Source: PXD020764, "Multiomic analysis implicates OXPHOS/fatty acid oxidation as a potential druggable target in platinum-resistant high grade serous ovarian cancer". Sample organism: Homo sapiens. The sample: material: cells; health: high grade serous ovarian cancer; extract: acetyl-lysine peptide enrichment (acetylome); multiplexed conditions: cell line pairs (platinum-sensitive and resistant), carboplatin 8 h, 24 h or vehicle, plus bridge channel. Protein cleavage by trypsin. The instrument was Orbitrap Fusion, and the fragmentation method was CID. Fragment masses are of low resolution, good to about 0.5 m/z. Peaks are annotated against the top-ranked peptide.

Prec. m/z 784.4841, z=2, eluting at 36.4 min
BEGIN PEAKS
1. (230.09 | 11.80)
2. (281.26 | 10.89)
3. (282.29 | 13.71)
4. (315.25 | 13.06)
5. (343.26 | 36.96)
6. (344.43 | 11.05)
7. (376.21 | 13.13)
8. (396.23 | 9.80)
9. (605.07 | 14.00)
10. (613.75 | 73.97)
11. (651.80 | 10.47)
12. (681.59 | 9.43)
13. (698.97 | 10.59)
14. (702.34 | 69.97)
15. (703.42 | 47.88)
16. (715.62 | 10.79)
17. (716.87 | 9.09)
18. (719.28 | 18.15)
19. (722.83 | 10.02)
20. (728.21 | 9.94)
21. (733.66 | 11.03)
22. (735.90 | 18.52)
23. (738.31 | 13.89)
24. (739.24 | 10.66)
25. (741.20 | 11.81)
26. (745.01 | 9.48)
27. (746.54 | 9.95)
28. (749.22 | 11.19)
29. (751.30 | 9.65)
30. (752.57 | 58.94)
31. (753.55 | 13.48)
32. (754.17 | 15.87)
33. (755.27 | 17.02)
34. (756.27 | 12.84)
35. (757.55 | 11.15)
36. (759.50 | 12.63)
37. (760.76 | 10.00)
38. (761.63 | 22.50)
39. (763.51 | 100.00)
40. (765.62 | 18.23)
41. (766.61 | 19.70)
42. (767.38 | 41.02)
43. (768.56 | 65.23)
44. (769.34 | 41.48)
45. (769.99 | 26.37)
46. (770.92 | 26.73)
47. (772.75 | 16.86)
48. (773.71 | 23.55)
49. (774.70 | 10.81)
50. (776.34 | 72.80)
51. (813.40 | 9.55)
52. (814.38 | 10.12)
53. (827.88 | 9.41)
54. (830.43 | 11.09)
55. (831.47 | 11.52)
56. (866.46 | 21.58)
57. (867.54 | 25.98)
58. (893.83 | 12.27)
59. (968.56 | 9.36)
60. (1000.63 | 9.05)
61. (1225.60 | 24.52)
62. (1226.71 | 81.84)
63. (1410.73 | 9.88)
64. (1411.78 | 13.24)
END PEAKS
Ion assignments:
m/z 376.21: y_1 +K[TMT6plex]
m/z 702.34: y_4 +PQT
m/z 830.43: y_5 +Q
m/z 1000.63: y_6 +K[Acetyl]
m/z 1225.60: y_8 +PQ
m/z 613.75: y_8++
m/z 343.26: b_1 +[TMT6plex]-L
m/z 738.31: b_4 +PQK[Acetyl]
m/z 866.46: b_5 +Q
m/z 813.40: y_5-NH3
m/z 315.25: a_1
m/z 776.34: precursor-NH3++
Sequence: [TMT6plex]-LPQK[Acetyl]QPQTK[TMT6plex]
Conf.: high, 98%
Modified residues: a TMT 6/10/11-plex tag on the N-terminus, acetylation on K4 and a TMT 6/10/11-plex tag on K9; Elemental formula: C65[13C]8H124N16[15N]2O19; Calculated mass: 1566.9499 Da; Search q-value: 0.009; Taxon: Homo sapiens; Measured neutral mass: 1566.954 Da